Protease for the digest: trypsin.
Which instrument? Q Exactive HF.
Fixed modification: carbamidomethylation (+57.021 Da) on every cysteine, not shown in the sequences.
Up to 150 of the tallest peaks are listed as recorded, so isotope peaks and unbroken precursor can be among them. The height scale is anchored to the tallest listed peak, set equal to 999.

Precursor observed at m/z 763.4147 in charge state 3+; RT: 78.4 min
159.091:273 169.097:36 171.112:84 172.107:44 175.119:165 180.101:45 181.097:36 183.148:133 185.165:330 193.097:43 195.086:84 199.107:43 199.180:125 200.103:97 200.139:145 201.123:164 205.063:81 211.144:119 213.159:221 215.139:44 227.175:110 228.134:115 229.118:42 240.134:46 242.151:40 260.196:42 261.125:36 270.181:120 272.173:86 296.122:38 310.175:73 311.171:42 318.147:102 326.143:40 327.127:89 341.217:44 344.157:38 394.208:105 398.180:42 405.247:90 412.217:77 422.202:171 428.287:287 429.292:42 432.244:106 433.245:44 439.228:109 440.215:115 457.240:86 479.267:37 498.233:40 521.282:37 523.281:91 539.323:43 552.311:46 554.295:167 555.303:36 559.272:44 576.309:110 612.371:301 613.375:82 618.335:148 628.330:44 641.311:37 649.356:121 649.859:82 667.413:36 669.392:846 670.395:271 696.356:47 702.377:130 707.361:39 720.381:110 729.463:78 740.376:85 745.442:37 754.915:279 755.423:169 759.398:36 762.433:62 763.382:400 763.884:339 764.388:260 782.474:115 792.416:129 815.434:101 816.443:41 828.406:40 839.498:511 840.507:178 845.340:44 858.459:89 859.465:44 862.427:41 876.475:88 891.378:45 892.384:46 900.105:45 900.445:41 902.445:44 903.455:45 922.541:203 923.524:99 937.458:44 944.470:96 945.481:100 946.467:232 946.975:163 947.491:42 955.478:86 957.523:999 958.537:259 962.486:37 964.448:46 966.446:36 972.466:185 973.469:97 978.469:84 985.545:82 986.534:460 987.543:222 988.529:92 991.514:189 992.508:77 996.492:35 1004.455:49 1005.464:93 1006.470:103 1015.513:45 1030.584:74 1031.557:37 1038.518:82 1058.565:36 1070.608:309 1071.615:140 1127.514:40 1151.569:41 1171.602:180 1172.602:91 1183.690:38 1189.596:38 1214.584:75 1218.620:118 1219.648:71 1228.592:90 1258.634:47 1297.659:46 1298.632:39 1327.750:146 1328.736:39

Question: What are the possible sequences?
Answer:
#1 LVGYSTVGVDPTIM[Oxidation]GIGPSPAIK (99%)

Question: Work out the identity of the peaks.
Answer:
| m/z | ion |
|---|---|
| 260.196 | y2 |
| 428.287 | y4 |
| 612.371 | y6 |
| 669.392 | y7 |
| 782.474 | y8 |
| 839.498 | y9 |
| 986.534 | y10 |
| 649.356 | y13 2+ |
| 213.159 | b2 |
| 270.181 | b3 |
| 720.381 | b7 |
| 876.475 | b9 |
| 991.514 | b10 |
| 1189.596 | b12 |
| 702.377 | b7-H2O |
| 759.398 | b8-H2O |
| 858.459 | b9-H2O |
| 1171.602 | b12-H2O |
| 185.165 | a2 |
| 228.134 | internal GIG |
| 318.147 | internal IM[Oxidation]G |
| 429.292 | y4 isotope |
| 613.375 | y6 isotope |
| 649.859 | y13 2+ isotope |
| 670.395 | y7 isotope |
| 840.507 | y9 isotope |
| 859.465 | b9-H2O isotope |
| 987.543 | y10 isotope |
| 1172.602 | b12-H2O isotope |
Looks chimeric with: QAGSILPDVDTLVAK, charge 2, m/z 763.93; its peaks: b2 200.103, b4 344.157, b5 457.240, y7 745.442, y9 957.523, b10 996.492, y10 1070.608, y11 1183.690, y13 1327.750